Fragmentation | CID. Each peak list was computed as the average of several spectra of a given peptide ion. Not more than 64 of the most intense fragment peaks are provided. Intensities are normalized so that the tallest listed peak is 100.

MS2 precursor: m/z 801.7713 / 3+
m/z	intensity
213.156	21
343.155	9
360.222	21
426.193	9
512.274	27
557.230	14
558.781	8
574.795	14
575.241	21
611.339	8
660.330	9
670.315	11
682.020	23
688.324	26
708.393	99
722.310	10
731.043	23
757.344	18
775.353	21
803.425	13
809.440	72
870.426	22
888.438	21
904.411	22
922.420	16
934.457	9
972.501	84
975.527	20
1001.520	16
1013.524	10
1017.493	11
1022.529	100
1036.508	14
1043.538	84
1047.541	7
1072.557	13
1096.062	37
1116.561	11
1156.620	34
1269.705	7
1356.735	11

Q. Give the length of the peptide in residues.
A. 22 amino acid residues.

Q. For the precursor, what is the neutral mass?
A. Evaluating 3 × (m/z − 1.00728) gives 2402.292 Da.

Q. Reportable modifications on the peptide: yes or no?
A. No, there is none to report.

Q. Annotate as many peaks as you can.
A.
512.274 → y4+
611.339 → y5+
708.393 → y6+
809.440 → y7+
972.501 → y8+
1043.538 → y9+
1156.620 → y10+
1269.705 → y11+
1356.735 → y12+
1022.529 → y19++
682.020 → y19+++
1096.062 → y20++
731.043 → y20+++
213.156 → b2+
360.222 → b3+
803.425 → b8+
934.457 → b9+
1047.541 → b10+
1013.524 → y19-H2O++
1116.561 → b11-H2O+
343.155 → int. PSSA
575.241 → int. PSSATM

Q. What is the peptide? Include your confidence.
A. VLFPSSATMLSLLAYTPVHIDK
Conf.: 0.99